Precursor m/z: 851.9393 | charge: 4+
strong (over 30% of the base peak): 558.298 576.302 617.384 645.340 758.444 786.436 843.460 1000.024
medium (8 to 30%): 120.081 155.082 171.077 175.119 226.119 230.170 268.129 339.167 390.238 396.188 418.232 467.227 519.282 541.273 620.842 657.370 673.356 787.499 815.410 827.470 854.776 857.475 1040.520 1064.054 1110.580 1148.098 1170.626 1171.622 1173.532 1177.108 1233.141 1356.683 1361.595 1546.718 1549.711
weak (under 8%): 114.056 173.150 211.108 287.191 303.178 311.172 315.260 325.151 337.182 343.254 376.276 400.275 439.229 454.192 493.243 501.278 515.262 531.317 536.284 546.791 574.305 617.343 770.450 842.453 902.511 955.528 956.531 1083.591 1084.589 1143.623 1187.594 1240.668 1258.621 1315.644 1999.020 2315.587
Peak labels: 175.12 (y1); 303.18 (y3); 501.28 (y5); 558.30 (y6); 657.37 (y7); 770.45 (y8); 827.47 (y9); 955.53 (y10); 1083.59 (y12); 1170.63 (y13); 1356.68 (y15); 857.48 (y16²⁺); 1999.02 (y19); 1000.02 (y19²⁺); 1064.05 (y21²⁺); 1148.10 (y23²⁺); 1233.14 (y25²⁺); 854.78 (y26³⁺); 287.19 (b1); 418.23 (b2); 519.28 (b3); 576.30 (b4); 673.36 (b5); 786.44 (b6); 843.46 (b7); 1110.58 (b10); 541.27 (y6-NH3); 390.24 (a2); 758.44 (a6); 155.08 (internal GP); 171.08 (internal P[Oxidation]G); 211.11 (internal PP[Oxidation]); 226.12 (internal GPA); 268.13 (internal GPP[Oxidation]); 325.15 (internal GPP[Oxidation]G); 339.17 (internal P[Oxidation]GPA); 396.19 (internal P[Oxidation]GPAG); 467.23 (internal P[Oxidation]GPAGA); 493.24 (internal PP[Oxidation]GPAG); 230.17 (tag ion); 956.53 (y10+i); 1084.59 (y12+i); 1171.62 (y13+i)
Matches:
1. [TMT6plex]-GMTGPIGPP[Oxidation]GPAGAP[Oxidation]GDK[TMT6plex]GESGAQGLVGPTGAR	70%

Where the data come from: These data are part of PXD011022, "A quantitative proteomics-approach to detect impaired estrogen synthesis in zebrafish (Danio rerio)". Sample species: Danio rerio. Tissue homogenized in urea/thiourea/CHAPS/TEAB; TCEP reduction, iodoacetamide alkylation, overnight trypsin digestion; TMT-6plex labelling and pooling; nanoLC gradient 5–95% acetonitrile, data-dependent acquisition on Q Exactive. Experimental condition: material: testis; time: 21 days exposure. The proteins had been digested by trypsin. The mass spectrometer was Q Exactive.